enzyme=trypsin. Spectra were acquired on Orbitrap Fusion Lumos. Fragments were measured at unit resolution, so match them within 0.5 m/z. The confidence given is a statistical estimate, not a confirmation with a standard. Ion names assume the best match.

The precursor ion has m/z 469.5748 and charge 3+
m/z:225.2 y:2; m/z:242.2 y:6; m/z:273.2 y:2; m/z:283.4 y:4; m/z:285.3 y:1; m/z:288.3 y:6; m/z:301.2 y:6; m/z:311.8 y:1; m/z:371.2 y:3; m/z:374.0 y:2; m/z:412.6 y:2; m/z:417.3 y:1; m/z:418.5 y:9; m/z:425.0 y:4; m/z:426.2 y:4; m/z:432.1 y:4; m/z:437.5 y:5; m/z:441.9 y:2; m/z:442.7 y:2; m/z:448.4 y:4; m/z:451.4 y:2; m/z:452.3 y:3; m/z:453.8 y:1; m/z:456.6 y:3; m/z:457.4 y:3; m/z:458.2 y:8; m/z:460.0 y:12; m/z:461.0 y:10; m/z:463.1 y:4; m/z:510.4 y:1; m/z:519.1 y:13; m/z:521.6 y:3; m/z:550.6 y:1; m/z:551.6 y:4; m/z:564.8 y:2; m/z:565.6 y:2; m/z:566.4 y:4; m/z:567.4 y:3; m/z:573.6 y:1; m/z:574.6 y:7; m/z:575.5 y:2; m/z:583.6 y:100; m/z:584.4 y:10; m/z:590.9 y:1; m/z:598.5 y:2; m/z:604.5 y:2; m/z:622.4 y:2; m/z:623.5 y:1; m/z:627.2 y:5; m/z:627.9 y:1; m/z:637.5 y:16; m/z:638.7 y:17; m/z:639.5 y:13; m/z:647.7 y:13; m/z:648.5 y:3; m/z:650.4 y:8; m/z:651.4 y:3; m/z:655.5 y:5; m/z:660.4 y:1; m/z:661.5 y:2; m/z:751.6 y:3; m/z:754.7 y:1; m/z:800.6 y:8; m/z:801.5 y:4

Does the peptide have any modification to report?
Yes. The peptide carries the following: oxidation on M11.

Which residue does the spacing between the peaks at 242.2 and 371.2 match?
The gap comes to 129.0. The residue that fits is glutamate (E), residue mass 129.0.

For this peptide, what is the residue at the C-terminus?
R, that is, arginine.

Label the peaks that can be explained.
y4+ 566.4, y6+ 751.6, y9++ 519.1, y10++ 583.6, y11++ 647.7, b2+ 242.2, b3+ 371.2, b4+ 458.2, y11-H2O++ or y11-NH3++ 638.7

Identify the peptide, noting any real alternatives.
LQESTPGKPFM[Oxidation]R 0.95

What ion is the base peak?
It is y10++ at m/z 583.6: the last 10 residues (ESTPGKPFMR), charge 2+.